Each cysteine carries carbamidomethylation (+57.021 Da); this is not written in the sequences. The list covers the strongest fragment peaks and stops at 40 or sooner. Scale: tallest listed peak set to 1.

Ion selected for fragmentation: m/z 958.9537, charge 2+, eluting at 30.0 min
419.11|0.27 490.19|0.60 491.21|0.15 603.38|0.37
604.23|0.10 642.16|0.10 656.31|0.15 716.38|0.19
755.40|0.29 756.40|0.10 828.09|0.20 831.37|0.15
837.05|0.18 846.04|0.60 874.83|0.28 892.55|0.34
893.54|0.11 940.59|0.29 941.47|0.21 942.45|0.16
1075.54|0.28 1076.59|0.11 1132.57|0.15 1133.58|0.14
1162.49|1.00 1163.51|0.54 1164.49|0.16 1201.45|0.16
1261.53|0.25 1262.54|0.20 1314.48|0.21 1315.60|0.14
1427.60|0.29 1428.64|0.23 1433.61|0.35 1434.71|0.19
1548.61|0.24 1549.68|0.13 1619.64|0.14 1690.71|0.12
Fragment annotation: y(3) = 419.11, y(4) = 490.19, y(5) = 603.38, y(6) = 716.38, y(7) = 831.37, y(9) = 1075.54, y(10) = 1162.49, y(11) = 1261.53, y(13) = 1433.61, y(14) = 1548.61, y(15) = 1619.64, y(16) = 1690.71, y(16)^2 = 846.04, b(7) = 656.31, b(8) = 755.40, b(12) = 1201.45, b(13) = 1314.48, b(14) = 1427.60, b(16)^2 = 828.09, b(17)^2 = 892.55, y(16)-H2O^2 = 837.05, y(4)+i = 491.21, y(5)+i = 604.23, b(8)+i = 756.40, y(9)+i = 1076.59, y(10)+i = 1163.51, y(11)+i = 1262.54, b(13)+i = 1315.60, b(14)+i = 1428.64, y(13)+i = 1434.71, y(14)+i = 1549.68
Ranked matches:
- IIAADGDVSDEDLIARED, 0.99
PTMs: none; Molecular formula: C79H129N21O34; Calculated monoisotopic mass: 1915.9011 Da; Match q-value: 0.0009; Protein match: DNA gyrase subunit A (gyrA, P9WG47); Protein positions: 498-515; Organism: Mycobacterium tuberculosis; Precursor neutral mass: 1915.893 Da

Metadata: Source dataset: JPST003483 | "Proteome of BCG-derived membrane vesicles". Origin (species): Mycobacterium tuberculosis variant bovis BCG. Experimental condition: strain: BCG; material: membrane vesicles; extract: SDS-PAGE in-gel tryptic digest. Protein digestion was performed with trypsin. Run on LTQ Orbitrap Velos Pro. MS2 resolution: low (0.5 m/z tolerance).